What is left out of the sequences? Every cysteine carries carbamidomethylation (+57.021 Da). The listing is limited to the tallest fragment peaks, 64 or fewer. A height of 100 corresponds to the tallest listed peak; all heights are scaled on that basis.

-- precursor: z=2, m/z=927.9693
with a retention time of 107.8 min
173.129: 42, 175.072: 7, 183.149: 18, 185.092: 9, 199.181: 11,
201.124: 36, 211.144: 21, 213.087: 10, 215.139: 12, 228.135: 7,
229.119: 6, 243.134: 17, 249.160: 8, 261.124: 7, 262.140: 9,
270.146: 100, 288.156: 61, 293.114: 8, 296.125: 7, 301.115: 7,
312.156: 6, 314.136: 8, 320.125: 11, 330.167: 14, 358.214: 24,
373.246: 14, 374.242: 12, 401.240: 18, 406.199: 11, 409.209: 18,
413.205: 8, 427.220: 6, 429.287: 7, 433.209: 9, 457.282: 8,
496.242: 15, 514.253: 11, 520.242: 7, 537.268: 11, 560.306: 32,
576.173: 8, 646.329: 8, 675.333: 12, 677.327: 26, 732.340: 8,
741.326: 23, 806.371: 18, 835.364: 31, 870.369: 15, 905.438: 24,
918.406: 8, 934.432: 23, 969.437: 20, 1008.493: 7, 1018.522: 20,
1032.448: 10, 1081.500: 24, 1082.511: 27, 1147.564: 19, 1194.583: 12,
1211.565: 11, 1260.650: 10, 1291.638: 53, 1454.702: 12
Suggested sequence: SSLIYPLFVCDGENIK, near certain, 99%
Mods: only the fixed ones | Calculated monoisotopic mass: 1853.9233 Da | Precursor mass error: +0.4 ppm | Intensity explained: 46% | Cleavages seen: 11 of 15 | Taxon: Fusobacterium nucleatum | Precursor neutral mass: 1853.924 Da | Order taken from the database: G12-E13, N14-K16
Interpreted peaks:
175.072 → b2
270.146 → b3-H2O
288.156 → b3
301.115 → int GEN
358.214 → int PLF
373.246 → a4
374.242 → y3
401.240 → b4
457.282 → int PLFV
560.306 → y5
646.329 → y11^2
675.333 → y6
732.340 → int PLFVCD
835.364 → y7
934.432 → y8
1081.500 → y9
1082.511 → y9 isotope
1194.583 → y10
1291.638 → y11
1454.702 → y12

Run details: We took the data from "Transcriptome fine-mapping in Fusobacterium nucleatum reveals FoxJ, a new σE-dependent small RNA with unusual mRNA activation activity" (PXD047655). Organism: Fusobacterium nucleatum subsp. nucleatum ATCC 23726. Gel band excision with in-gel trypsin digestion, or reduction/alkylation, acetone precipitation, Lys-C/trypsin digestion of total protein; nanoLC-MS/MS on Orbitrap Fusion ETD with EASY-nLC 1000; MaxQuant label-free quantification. Sample details: strain: ATCC 23726; material: cells; genome: NZ_CP028109.1. Peptides were produced with trypsin as the protease. Run on Orbitrap Fusion, fragmented with HCD.